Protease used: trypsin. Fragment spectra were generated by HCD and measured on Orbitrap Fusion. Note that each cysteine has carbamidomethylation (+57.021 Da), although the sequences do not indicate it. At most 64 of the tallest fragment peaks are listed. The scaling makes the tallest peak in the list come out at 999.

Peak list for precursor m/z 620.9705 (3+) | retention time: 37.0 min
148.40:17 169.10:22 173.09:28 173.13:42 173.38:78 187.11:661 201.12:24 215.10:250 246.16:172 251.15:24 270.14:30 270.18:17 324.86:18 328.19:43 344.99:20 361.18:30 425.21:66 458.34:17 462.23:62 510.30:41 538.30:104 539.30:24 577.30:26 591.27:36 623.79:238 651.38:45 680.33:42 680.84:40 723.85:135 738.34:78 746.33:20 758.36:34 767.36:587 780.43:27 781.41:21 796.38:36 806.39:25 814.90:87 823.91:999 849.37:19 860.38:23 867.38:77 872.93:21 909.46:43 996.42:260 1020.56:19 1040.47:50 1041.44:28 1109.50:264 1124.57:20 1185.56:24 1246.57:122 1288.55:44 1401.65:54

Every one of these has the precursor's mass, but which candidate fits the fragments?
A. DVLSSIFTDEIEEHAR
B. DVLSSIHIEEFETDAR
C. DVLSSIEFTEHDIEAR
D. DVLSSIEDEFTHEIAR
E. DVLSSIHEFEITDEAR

Pick B, DVLSSIHIEEFETDAR.

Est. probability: 99%
Identified fragments:
246.16 y2
361.18 y3
462.23 y4
591.27 y5
738.34 y6
867.38 y7
996.42 y8
1109.50 y9
1246.57 y10
623.79 y10²⁺
680.33 y11²⁺
723.85 y12²⁺
767.36 y13²⁺
823.91 y14²⁺
215.10 b2
328.19 b3
849.37 y7-H2O
758.36 y13-H2O²⁺
814.90 y14-H2O²⁺
187.11 a2
173.13 int(LS-CO)
201.12 int(LS)
251.15 int(IH)
425.21 int(SSIH)